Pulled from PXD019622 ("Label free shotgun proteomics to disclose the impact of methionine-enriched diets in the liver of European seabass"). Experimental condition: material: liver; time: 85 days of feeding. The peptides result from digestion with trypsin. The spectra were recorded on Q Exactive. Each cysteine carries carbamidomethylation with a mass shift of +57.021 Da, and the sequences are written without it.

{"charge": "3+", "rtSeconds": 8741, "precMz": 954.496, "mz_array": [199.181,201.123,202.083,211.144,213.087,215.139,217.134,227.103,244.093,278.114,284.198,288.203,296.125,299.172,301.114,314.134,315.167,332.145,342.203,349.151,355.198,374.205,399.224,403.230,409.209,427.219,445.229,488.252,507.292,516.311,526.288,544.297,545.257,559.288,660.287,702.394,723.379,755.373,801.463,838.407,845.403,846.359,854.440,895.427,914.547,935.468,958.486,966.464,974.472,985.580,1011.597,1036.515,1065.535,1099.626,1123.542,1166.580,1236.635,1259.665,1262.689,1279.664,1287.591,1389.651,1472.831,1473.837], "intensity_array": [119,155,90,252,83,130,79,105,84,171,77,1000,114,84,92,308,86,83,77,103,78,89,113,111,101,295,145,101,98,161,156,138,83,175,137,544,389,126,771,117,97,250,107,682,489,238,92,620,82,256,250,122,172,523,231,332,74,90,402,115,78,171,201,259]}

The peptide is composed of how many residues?
Peptide length = 24 residues.

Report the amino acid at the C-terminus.
R, arginine.

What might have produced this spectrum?
ETTLVWDKETGEPLYNAIVWLDLR - 99%

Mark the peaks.
211.144 internal-PL
213.087 b(2)-H2O
215.139 internal-TL
227.103 internal-EP
278.114 internal-YN
284.198 internal-AIV
288.203 y(2)
299.172 internal-NAI
314.134 b(3)-H2O
332.145 b(3)
342.203 internal-LDL
349.151 internal-YNA
374.205 internal-PLY
403.230 y(3)
427.219 b(4)-H2O
445.229 b(4)
488.252 internal-PLYN
516.311 y(4)
526.288 b(5)-H2O
544.297 b(5)
559.288 internal-PLYNA
702.394 y(5)
801.463 y(6)
845.403 b(7)
914.547 y(7)
974.472 b(17)^2
985.580 y(8)
1099.626 y(9)
1262.689 y(10)
1389.651 b(12)
1472.831 y(12)
1473.837 y(12) isotope

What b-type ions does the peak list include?
b3, b4, b5, b7, b12 and b17.

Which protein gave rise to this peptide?
glycerol kinase (gk, A0A8P4K7H3), residues 100 to 123; it is shared, with other genes numbering 1.

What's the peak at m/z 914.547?
Peak m/z 914.547 -> y(7): the last 7 residues (IVWLDLR), charge 1+.

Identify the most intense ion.
m/z 288.203, ion y(2), the last 2 residues (LR), charge 1+.